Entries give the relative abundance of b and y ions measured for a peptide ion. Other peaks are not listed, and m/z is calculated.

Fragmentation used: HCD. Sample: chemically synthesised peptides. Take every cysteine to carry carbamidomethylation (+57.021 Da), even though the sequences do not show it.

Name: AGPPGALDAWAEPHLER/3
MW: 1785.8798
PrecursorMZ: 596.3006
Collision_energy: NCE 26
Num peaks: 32
129.066 21 b2
175.119 28 y1
226.119 123 b3
277.656 12 y4^2
304.162 19 y2
323.171 44 b4
326.182 241 y5^2
380.193 16 b5
390.704 27 y6^2
417.246 26 y3
426.222 26 y7^2
451.230 31 b6
519.262 26 y8^2
554.780 44 y9^2
564.314 16 b7
612.294 38 y10^2
651.357 305 y5
668.836 52 y11^2
679.341 9 b8
704.354 33 y12^2
732.865 110 y13^2
750.378 27 b9
780.400 114 y6
781.392 999 y14^2
829.918 79 y15^2
851.437 124 y7
858.429 4 y16^2
936.457 10 b10
1037.516 68 y8
1108.553 44 y9
1223.580 29 y10
1336.664 5 y11

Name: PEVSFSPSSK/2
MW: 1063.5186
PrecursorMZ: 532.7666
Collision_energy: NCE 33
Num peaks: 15
147.113 131 y1
227.103 999 b2
234.145 110 y2
321.177 35 y3
326.171 216 b3
413.203 52 b4
418.230 445 y4
419.719 6 y8^2
505.262 207 y5
560.271 19 b5
647.304 25 b6
652.330 157 y6
739.362 509 y7
838.430 593 y8
967.473 283 y9

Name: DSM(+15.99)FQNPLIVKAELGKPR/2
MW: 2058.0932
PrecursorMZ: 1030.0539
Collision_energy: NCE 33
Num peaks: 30
175.119 92 y1
203.066 36 b2
272.172 294 y2
350.102 491 b3
400.267 49 y3
457.288 155 y4
497.170 117 b4
555.853 12 y10^2
570.372 243 y5
625.229 90 b5
660.922 167 y12^2
699.415 128 y6
717.943 102 y13^2
739.272 84 b6
770.452 327 y7
781.972 44 y14^2
836.324 16 b7
855.507 62 y15^2
898.547 401 y8
929.024 21 y16^2
949.408 46 b8
972.540 37 y17^2
997.615 595 y9
1062.492 19 b9
1110.699 273 y10
1223.783 96 y11
1320.836 999 y12
1434.879 308 y13
1562.938 97 y14
1710.006 33 y15

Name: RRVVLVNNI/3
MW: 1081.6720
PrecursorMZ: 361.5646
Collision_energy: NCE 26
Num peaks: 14
132.102 94 y1
157.108 7 b2^2
206.643 7 b3^2
246.145 8 y2
256.177 66 b4^2
312.719 602 b5^2
362.253 428 b6^2
419.275 977 b7^2
459.256 10 y4
476.296 999 b8^2
511.346 8 b4
624.430 34 b5
723.499 20 b6
837.542 28 b7

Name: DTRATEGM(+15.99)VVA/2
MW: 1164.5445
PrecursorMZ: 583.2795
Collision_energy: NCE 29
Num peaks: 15
189.123 329 y2
217.082 28 b2
288.192 23 y3
366.170 80 b7^2
373.183 16 b3
439.687 865 b8^2
444.220 18 b4
489.221 298 b9^2
538.756 36 b10^2
545.268 43 b5
674.310 76 b6
731.332 186 b7
878.367 958 b8
977.436 999 b9
1076.504 13 b10